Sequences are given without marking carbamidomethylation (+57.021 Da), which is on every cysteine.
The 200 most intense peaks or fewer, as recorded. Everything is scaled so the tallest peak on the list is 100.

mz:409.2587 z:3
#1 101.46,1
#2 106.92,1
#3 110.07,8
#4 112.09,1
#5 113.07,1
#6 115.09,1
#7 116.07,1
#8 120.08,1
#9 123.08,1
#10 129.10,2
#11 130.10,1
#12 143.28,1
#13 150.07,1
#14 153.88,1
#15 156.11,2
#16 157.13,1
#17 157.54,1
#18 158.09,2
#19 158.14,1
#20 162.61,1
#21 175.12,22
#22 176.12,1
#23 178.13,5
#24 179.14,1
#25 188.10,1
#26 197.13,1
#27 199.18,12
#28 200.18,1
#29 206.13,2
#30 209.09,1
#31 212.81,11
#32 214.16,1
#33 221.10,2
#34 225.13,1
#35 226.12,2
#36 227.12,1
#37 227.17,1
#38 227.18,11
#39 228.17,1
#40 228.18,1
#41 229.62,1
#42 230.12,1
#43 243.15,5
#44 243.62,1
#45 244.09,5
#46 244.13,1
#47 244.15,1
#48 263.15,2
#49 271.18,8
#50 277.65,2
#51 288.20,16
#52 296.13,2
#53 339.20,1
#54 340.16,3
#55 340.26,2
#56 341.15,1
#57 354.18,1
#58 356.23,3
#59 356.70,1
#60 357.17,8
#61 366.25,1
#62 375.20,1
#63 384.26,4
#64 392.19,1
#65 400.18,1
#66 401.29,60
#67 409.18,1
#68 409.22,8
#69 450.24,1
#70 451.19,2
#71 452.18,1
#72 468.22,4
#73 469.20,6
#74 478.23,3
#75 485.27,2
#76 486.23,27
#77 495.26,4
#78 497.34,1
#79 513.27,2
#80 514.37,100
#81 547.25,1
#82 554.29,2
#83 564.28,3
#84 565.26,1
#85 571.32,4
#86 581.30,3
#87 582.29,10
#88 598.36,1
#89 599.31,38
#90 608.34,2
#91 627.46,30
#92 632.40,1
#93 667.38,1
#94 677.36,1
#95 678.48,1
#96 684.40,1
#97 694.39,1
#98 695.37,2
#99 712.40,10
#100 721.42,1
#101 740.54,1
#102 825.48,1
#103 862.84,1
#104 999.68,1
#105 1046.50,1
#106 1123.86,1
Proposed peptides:
- NKDQLLILIR (confident, 99%)
Mods: none
Molecular formula: C55H100N16O15
Calculated monoisotopic mass: 1224.7554 Da
Precursor error: -0.9 ppm
Matched intensity: 81%
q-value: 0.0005
Measured neutral mass: 1224.754 Da
Order not fixed by the main ion series: N1-K2, D3-Q4
Fragment matches: y1 = 175.12; y2 = 288.20; y3 = 401.29; y4 = 514.37; y5 = 627.46; y6 = 740.54; b2 = 243.15; b4 = 486.23; b4^2+ = 243.62; b5 = 599.31; b6 = 712.40; b6^2+ = 356.70; b7 = 825.48; y1-NH3 = 158.09; y2-NH3 = 271.18; y3-NH3 = 384.26; y4-NH3 = 497.34; b2-H2O = 225.13; b2-NH3 = 226.12; b2-H2O^2+ = 113.07; b3-H2O = 340.16; b3-NH3 = 341.15; b4-H2O = 468.22; b4-NH3 = 469.20; b5-H2O = 581.30; b5-NH3 = 582.29; b6-H2O = 694.39; b6-NH3 = 695.37; a5 = 571.32; a6 = 684.40; internal LL-CO = 199.18; internal LL = 227.18; internal DQ = 244.09; internal KD = 244.13; internal LLI = 340.26; internal DQL = 357.17; internal KDQL = 485.27; imm. R-NH3 = 112.09; y1 isotope = 176.12; internal LL-CO isotope = 200.18; b2-NH3 isotope = 227.12; internal LL isotope = 228.18

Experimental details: organism=Nicotiana benthamiana. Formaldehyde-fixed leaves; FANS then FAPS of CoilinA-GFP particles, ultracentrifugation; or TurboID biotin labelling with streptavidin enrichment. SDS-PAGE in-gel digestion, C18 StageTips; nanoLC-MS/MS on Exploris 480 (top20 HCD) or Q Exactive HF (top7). Sample details: material: leaf; extract: streptavidin-enriched biotinylated proteins; treatment: biotin labelling; method: Q Exactive HF, top7; pooled peak list. Cleaved with trypsin. These are deconvoluted peaks, so an ion of higher charge, the precursor included, can appear at its 1+ m/z.